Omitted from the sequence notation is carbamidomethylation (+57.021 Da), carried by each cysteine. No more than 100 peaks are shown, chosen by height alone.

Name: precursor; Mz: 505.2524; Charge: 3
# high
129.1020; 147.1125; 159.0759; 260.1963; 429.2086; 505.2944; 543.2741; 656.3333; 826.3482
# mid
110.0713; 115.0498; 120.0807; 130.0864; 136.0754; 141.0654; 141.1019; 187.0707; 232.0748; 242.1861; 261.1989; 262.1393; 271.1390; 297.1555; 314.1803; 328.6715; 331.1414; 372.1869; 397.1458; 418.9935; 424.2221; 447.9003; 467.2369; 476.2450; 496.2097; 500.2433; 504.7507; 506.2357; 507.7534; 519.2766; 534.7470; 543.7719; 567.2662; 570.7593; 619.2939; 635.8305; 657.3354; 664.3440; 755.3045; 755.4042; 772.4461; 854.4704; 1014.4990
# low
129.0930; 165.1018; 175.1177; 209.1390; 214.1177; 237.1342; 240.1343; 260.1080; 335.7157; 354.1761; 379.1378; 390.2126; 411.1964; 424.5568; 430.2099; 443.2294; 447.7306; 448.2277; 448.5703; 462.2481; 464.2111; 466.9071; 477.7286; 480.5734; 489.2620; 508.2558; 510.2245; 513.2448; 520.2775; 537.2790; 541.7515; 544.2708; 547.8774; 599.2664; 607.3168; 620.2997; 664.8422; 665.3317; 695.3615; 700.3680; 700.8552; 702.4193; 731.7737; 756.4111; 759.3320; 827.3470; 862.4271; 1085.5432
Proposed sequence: DAK[GG]ACVVHGSDLK (high, 99%)
Modifications: a diglycine remnant of ubiquitin on K3
Elemental formula: C62H104N20O22S
Matched intensity: 59%
From protein: Sodium/potassium-transporting ATPase subunit alpha-1 (Atp1a1, Q8VDN2)
Protein positions: 659-671
Precursor neutral mass: 1512.735 Da
Residues whose order the peaks leave open: G9-D11
Peak assignments:
mz,ion
110.0713,imm. H
129.1020,y1-H2O+
130.0864,y1-NH3+
147.1125,y1+
159.0759,a2+
187.0707,b2+
209.1390,internal-VH-CO
232.0748,internal-AC
237.1342,internal-VH
242.1861,y2-H2O+
260.1080,internal-CV
260.1963,y2+
261.1989,y2+ M+1
314.1803,internal-AK[GG]
328.6715,y6++
331.1414,internal-ACV
397.1458,internal-HGSD
411.1964,b3-H2O+
429.2086,b3+
430.2099,internal-ACVV
443.2294,y11+++
466.9071,y12+++
500.2433,b4+
507.7534,y9++
508.2558,y9++ M+1
519.2766,y5+
520.2775,y5+ M+1
543.2741,y10++
543.7719,y10++ M+1
544.2708,y10++ M+2
656.3333,y6+
657.3354,y6+ M+1
664.3440,y11++
664.8422,y11++ M+1
755.4042,y7+
756.4111,y7+ M+1
854.4704,y8+
1014.4990,y9+
1085.5432,y10+

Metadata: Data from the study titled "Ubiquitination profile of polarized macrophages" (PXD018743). The material is from Mus musculus. Sample details: material: macrophages; treatment: interleukin-4; extract: K-ε-GG ubiquitin remnant peptide enrichment. Proteolytic enzyme: trypsin. Instrument: Q Exactive; fragmentation: HCD.